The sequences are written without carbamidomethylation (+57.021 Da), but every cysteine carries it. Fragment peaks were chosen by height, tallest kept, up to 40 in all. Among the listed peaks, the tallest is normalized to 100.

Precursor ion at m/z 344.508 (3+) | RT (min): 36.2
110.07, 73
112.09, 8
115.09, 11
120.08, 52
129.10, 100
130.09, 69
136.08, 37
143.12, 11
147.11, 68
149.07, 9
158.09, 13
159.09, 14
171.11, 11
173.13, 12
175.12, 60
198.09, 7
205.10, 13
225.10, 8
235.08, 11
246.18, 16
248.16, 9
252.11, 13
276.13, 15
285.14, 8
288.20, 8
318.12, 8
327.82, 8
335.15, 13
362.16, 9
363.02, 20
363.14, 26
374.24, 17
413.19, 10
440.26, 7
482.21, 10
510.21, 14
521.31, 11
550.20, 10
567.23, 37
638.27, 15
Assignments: y1 (147.11), y2 (246.18), y4 (374.24), y5 (521.31), y1-H2O (129.10), y1-NH3 (130.09), int FGA (276.13), int HFGA (413.19), H immonium (110.07), F immonium (120.08)
Interpretation: MQNHFGAVK [0.99]
Modifications: none
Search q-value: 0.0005
Source protein: Nuclear pore complex protein Nup54 (Nup54, Q8BTS4)
Residues: 443-451
Protein's organism: Mus musculus
Precursor neutral mass: 1030.502 Da
Stretches of unproven order: M1-H4, G6-A7

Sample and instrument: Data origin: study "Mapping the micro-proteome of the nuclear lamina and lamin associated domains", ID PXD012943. The sample under study is from Mus musculus. Proteolysis was carried out with trypsin. MS instrument: LTQ Orbitrap | fragmentation: HCD.